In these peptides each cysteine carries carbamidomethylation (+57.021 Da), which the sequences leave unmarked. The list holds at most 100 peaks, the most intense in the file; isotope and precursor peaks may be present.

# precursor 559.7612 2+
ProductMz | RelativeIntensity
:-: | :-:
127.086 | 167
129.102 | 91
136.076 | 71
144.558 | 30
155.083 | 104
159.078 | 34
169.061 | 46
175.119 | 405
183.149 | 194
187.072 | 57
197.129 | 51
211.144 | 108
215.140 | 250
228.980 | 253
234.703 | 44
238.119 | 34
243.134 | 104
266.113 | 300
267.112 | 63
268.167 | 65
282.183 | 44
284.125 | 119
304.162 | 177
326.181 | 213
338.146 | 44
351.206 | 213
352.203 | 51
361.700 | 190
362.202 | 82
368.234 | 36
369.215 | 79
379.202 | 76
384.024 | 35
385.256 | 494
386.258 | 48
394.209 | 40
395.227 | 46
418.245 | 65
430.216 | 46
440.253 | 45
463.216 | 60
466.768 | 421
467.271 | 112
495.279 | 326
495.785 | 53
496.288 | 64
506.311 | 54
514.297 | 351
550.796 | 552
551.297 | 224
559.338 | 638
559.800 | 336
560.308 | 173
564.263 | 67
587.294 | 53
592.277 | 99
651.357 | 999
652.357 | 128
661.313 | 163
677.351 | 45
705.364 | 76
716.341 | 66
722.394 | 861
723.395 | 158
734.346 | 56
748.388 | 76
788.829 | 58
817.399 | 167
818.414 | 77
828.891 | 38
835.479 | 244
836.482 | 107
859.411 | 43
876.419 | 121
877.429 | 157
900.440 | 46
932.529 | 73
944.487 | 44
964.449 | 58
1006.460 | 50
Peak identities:
175.119 → y1 +R
304.162 → y2 +E
661.313 → y5 +IED
817.399 → y7 +GV
964.449 → y8 +M(+15.99)
155.083 → b2 +GP
900.440 → y8-CH4SO
238.119 → b3-CH4SO
394.209 → b5-CH4SO
127.086 → a2
Proposed peptide: GPM(+15.99)GVIEDER (high, 90%)
Modified residues: oxidation on M3 | Elemental formula: C45H75N13O18S | Theoretical neutral mass: 1117.5074 Da | Mass error: +0.4 ppm | Share of listed intensity explained: 11% | Cleavages seen: 5 of 9 | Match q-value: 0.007 | Precursor neutral mass: 1117.508 Da | Stretches of unproven order: G1-P2, G4-V5, I6-D8
Probable second peptide in the scan: EGPLAHEPIR [z=2] - b2 187.072, b3 284.125, y3 385.256, y4 514.297, y5 651.357, y6 722.394, b7 734.346, y7 835.479, y8 932.529, b9 944.487

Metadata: Sample details: organism: Metallosphaera javensis; material: whole cells; treatment: none (host monoculture). Proteolysis was carried out with trypsin. Acquisition: HCD on Orbitrap Exploris 480.